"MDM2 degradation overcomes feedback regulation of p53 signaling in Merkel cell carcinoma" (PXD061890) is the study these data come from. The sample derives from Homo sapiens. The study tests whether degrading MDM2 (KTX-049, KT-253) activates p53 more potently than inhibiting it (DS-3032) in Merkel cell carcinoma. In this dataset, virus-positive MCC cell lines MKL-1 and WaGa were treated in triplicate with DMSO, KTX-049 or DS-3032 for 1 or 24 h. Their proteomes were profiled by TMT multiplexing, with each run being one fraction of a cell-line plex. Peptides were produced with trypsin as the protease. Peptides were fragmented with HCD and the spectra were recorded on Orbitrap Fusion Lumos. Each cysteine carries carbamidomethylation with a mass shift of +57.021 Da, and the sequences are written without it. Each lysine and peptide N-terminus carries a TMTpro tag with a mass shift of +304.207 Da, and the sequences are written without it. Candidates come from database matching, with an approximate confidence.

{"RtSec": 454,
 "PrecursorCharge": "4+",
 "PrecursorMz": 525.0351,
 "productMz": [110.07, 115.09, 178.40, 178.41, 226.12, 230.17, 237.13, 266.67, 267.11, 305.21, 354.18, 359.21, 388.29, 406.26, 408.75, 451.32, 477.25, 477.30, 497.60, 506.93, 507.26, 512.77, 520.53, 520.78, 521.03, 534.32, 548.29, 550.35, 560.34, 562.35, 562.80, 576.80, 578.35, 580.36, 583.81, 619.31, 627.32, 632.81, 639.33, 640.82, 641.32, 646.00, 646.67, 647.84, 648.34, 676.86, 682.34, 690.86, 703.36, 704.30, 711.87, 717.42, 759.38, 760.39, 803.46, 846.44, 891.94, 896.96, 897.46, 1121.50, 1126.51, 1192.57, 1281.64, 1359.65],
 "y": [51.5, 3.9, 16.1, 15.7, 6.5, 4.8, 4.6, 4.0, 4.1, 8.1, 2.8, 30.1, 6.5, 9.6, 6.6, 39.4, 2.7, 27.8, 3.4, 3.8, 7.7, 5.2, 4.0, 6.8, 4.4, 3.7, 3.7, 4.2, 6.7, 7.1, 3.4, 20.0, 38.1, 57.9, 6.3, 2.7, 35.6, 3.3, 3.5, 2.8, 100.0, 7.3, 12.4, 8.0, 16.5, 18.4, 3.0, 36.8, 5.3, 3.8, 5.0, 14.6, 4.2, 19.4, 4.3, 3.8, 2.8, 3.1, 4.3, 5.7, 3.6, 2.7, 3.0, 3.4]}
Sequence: TATPQQAQEVHEK, carrying a sodium ion in place of a proton (+21.982 Da) at an undetermined site
P(correct): 0.90
From protein: Triosephosphate isomerase (TPI1, P60174)
Position in protein: 176-188
Taxon: Homo sapiens
What each peak is:
y2	580.36
H immonium	110.07
y1	451.32
b3	578.35
y3++	359.21
b2	477.30
y10++	760.39
y3	717.42
b1	406.26
intact tag	305.21
y8++	647.84
y10+++	507.26
y2-H2O	562.35
precursor-NH3++++	520.78
b3-H2O	560.34
y4++	408.75
PQ internal	226.12
y7++	583.81
y9-NH3++	703.36
y9++	711.87
VH internal	237.13
precursor-NH3++++ isotope	521.03
b5	803.46
b11++	759.38
a3	550.35
HE internal	267.11
precursor-H2O++++	520.53
y12++	846.44
PQQAQE(na) internal	704.30
y6++	548.29
y8-NH3++	639.33
b9	1281.64
PQQ internal	354.18